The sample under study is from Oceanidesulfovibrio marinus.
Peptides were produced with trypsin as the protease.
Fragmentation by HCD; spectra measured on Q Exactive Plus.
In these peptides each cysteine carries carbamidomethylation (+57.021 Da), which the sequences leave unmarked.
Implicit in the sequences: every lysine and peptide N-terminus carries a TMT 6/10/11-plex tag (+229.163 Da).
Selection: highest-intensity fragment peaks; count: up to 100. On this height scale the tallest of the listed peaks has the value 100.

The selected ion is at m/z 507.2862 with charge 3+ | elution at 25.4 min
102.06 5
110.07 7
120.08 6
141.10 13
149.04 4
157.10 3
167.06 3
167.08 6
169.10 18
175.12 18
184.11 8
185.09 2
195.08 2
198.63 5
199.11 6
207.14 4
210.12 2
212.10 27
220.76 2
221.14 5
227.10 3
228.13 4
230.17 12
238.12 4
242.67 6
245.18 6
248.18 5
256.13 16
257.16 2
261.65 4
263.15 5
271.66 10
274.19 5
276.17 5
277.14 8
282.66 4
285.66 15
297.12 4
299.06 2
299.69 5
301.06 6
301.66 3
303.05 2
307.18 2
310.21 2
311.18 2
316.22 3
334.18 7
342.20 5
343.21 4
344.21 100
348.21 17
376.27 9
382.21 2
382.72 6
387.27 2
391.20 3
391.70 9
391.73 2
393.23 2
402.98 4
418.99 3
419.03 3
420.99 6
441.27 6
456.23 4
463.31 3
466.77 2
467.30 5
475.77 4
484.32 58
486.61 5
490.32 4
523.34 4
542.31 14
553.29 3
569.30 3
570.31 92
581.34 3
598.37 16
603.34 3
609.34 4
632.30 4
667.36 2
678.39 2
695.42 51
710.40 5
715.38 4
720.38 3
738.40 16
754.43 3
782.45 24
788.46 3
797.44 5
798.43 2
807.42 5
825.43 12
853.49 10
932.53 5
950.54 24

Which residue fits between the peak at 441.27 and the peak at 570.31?
The spacing of 129.04 matches glutamate (E), whose residue mass is 129.04.

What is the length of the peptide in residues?
Peptide length = 12 residues.

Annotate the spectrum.
imm E = 102.06 | PA-28 internal = 141.10 | SP-28 internal = 157.10 | SP-18 internal = 167.08 | PA internal = 169.10 | y1 = 175.12 | PN-28 internal = 184.11 | SP internal = 185.09 | PE-28 internal = 199.11 | PN internal = 212.10 | PE internal = 227.10 | whole tag = 230.17 | PAS-18 internal = 238.12 | y4(2+) = 242.67 | PAS internal = 256.13 | y2-17 = 257.16 | y2 = 274.19 | y5(2+) = 299.69 | PLV internal = 310.21 | a1 = 316.22 | b1 = 344.21 | y6(2+) = 348.21 | y7-18(2+) = 382.72 | y3 = 387.27 | y7(2+) = 391.73 | b2 = 441.27 | y9-18(2+) = 466.77 | y4-17 = 467.30 | y9(2+) = 475.77 | y4 = 484.32 | a3 = 542.31 | b3-17 = 553.29 | b3 = 570.31 | y5-17 = 581.34 | y5 = 598.37 | b4 = 667.36 | y6-17 = 678.39 | y6 = 695.42 | a5 = 710.40 | b5-18 = 720.38 | b5 = 738.40 | y7 = 782.45 | a6 = 797.44 | b6-18 = 807.42 | b6 = 825.43 | y8 = 853.49 | y9-18 = 932.53 | y9 = 950.54

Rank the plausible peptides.
NPEPASPNPLVR - very high, 99%